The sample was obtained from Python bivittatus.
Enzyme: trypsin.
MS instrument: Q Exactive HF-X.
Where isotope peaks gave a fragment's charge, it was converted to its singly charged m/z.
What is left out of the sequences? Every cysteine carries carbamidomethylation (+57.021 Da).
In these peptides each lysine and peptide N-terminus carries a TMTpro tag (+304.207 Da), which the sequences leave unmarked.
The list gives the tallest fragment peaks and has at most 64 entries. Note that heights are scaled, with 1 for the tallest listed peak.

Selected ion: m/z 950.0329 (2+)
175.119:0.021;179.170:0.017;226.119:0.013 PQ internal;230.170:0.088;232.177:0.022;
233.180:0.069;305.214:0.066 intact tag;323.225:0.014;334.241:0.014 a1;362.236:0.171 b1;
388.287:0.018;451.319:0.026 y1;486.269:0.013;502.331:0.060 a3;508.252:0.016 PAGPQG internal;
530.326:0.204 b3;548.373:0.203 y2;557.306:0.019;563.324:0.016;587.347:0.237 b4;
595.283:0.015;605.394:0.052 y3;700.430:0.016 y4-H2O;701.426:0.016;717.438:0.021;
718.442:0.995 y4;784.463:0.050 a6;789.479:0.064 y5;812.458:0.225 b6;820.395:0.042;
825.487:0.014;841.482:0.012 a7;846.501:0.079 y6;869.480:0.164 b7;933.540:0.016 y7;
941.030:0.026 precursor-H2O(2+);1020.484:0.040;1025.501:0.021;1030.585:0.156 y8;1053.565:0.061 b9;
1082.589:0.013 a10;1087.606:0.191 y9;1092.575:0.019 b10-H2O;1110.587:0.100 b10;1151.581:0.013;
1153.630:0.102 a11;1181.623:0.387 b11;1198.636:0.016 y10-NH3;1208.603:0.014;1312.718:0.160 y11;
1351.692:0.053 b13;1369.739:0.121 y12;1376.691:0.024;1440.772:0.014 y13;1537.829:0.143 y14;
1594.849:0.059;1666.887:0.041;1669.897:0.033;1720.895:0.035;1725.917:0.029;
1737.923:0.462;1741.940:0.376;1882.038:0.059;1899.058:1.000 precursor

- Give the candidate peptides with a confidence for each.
  GPAGPQGPSGAP[+15.9949]GPK
ID confidence: 0.90
Alternatives: none

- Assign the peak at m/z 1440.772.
  That's y13 at m/z 1440.772, in other words the last 13 residues (AGPQGPSGAPGPK), charge 1+.

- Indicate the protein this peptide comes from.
  Collagen alpha-1(I) chain (COL1A1, A0A9F2KUT7), residues 407 to 421.

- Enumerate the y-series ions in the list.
  y1, y2, y3, y4, y5, y6, y7, y8, y9, y11, y12, y13 and y14.